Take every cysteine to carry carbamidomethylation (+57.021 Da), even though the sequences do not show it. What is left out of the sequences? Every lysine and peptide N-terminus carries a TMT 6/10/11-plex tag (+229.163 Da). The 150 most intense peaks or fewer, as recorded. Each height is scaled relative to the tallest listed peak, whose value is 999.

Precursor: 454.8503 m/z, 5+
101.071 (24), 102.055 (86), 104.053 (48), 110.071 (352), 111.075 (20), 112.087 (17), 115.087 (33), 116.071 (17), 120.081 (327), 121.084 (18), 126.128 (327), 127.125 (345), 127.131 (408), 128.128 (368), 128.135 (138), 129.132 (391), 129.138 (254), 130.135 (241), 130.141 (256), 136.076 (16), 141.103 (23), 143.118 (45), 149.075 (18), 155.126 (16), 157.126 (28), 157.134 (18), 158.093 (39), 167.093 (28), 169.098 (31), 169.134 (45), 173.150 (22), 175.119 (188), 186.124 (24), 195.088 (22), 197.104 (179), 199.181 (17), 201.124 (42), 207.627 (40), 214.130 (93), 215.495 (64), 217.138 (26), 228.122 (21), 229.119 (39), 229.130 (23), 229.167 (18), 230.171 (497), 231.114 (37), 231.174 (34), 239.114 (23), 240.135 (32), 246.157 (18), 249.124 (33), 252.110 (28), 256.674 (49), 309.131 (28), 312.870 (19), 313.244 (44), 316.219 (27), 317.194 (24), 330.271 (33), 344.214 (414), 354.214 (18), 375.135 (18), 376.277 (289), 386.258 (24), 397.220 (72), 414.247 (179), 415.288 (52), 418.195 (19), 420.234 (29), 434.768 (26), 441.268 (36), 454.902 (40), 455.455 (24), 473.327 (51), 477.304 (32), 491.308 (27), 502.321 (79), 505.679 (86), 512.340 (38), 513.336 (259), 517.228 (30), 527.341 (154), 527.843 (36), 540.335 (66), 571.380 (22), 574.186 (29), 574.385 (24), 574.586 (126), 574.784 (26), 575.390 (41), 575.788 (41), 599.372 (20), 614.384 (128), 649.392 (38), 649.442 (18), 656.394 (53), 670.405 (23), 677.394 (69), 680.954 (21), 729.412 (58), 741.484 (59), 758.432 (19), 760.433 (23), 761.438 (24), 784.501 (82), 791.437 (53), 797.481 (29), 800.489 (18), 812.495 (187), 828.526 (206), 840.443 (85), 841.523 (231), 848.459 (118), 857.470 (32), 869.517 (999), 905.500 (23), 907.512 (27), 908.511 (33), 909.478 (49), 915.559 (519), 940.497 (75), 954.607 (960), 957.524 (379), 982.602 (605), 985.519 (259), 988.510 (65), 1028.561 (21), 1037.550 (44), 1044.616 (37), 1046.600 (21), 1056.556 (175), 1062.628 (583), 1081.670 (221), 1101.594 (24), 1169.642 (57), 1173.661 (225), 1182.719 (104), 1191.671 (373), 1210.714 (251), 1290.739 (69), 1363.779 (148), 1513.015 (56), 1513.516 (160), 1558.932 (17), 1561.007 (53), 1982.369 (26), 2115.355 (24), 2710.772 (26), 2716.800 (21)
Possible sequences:
  NPVHNGHALLMQDTHK (0.99)
Modifications: only the fixed ones | Formula: C93[13C]8H162N28[15N]2O27S | Calculated mass: 2269.2155 Da | Share of listed intensity explained: 39% | Bonds covered: 15 of 15 | Protein: Bifunctional 3'-phosphoadenosine 5'-phosphosulfate synthase 1 (PAPSS1, O43252) | Location: 422-437 | Taxon: Homo sapiens | Order not fixed by the main ion series: none
Assigned peaks: 230.171 (tag ion) | 344.214 (b1+) | 127.131 (reporter ion) | 129.132 (reporter ion) | 957.524 (a7+) | 128.128 (reporter ion) | 110.071 (H immonium) | 127.125 (reporter ion) | 126.128 (reporter ion) | 376.277 (y1+) | 513.336 (y2+) | 985.519 (b7+) | 130.141 (reporter ion) | 129.138 (reporter ion) | 130.135 (reporter ion) | 1056.556 (b8+) | 128.135 (reporter ion) | 614.384 (y3+) | 848.459 (b6+) | 840.443 (y5-NH3+) | 677.394 (b4+) | 540.335 (b3+) | 988.510 (y6+) | 729.412 (y4+) | 1169.642 (b9+) | 791.437 (b5+) | 104.053 (M immonium) | 512.340 (a3+) | 441.268 (b2+) | 231.174 (tag ion isotope) | 857.470 (y5+) | 420.234 (y5-H2O++) | 309.131 (internal HNG) | 316.219 (a1+) | 101.071 (Q immonium) | 1101.594 (y7+) | 1028.561 (a8+) | 111.075 (H immonium isotope) | 375.135 (internal MQD)

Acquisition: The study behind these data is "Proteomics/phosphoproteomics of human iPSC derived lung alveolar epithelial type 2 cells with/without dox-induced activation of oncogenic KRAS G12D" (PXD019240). organism=Homo sapiens. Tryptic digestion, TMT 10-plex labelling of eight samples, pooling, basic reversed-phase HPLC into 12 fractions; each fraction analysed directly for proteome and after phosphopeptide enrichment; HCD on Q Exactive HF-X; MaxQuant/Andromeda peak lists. Sample conditions: strain: iPSC line with NKX2-1 GFP and SFTPC tdTomato reporters; material: iPSC-derived alveolar epithelial type 2 cells; genotype: doxycycline-inducible KRAS G12D in AAVS1; extract: whole proteome; tmt mix: doxycycline vs vehicle. Digestion protease: trypsin. The mass spectrometer was Q Exactive HF-X. Fragment peaks have been charge-reduced to 1+ wherever their charge could be determined.